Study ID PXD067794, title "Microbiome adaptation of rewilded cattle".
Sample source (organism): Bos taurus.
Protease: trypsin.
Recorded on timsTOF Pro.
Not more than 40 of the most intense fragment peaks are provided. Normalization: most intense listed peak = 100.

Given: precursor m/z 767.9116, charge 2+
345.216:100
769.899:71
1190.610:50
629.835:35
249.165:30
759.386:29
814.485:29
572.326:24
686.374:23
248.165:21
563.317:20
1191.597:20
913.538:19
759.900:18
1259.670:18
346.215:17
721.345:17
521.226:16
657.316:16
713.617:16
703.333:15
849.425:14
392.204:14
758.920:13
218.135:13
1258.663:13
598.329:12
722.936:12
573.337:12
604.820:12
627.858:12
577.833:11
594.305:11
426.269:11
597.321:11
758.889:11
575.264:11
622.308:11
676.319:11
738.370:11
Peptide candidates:
1. YIDETVKNNIPTK | 0.99
Calculated monoisotopic mass: 1533.8039 Da
Explained intensity: 55%
Bond coverage: 8 of 12
Protein match: Fibrinogen beta chain (FGB, P02676)
Residues: 159-171
Identified fragments: 345.22 [y3], 1190.61 [b10], 629.84 [y11^2], 759.39 [precursor-17^2], 814.49 [y7], 572.33 [y10^2], 686.37 [y6], 248.17 [y2], 563.32 [y10-18^2], 913.54 [y8], 1259.67 [y11 13C], 721.35 [b6], 521.23 [b4], 703.33 [b6-18], 849.43 [b7], 1258.66 [y11], 758.89 [precursor-18^2]